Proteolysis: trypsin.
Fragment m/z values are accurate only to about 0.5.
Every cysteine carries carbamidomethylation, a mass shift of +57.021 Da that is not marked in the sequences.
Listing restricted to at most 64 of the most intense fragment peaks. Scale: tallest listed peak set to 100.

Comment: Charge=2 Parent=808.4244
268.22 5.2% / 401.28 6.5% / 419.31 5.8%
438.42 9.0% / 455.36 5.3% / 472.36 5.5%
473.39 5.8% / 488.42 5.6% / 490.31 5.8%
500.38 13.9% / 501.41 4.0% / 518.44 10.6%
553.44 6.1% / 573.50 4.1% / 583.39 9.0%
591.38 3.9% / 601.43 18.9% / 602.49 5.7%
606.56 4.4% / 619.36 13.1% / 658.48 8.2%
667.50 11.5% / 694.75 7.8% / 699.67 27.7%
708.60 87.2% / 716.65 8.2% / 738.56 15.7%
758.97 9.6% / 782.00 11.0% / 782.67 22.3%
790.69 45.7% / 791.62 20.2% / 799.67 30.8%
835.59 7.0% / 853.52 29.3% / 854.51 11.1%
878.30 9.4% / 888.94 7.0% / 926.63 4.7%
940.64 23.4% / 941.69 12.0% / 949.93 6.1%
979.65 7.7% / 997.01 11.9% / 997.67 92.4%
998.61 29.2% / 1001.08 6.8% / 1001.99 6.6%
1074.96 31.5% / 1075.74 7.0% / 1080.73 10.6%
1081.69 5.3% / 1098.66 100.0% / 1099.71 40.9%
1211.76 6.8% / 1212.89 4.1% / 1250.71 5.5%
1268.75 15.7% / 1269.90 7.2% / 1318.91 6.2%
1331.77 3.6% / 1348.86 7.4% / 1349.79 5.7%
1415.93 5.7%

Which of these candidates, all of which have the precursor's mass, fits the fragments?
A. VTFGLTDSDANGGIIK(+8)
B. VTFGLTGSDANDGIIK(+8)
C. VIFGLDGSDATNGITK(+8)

B.

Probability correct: 99%
Peak labels:
268.22,y2
438.42,y4
500.38,b5-H2O
518.44,b5
553.44,y5
591.38,a6
601.43,b6-H2O
602.49,b6-H2O M+1
606.56,y12++
619.36,b6
658.48,b7-H2O
667.50,y6
699.67,y14-H2O++
708.60,y14++
738.56,y7
758.97,y15++
799.67,precursor-H2O++
835.59,y8-H2O
853.52,y8
854.51,y8 M+1
940.64,y9
941.69,y9 M+1
979.65,y10-H2O
997.67,y10
998.61,y10 M+1
1080.73,y11-H2O
1098.66,y11
1099.71,y11 M+1
1211.76,y12
1212.89,y12 M+1
1250.71,y13-H2O
1268.75,y13
1269.90,y13 M+1
1331.77,b14-NH3
1348.86,b14
1349.79,b14 M+1
1415.93,y14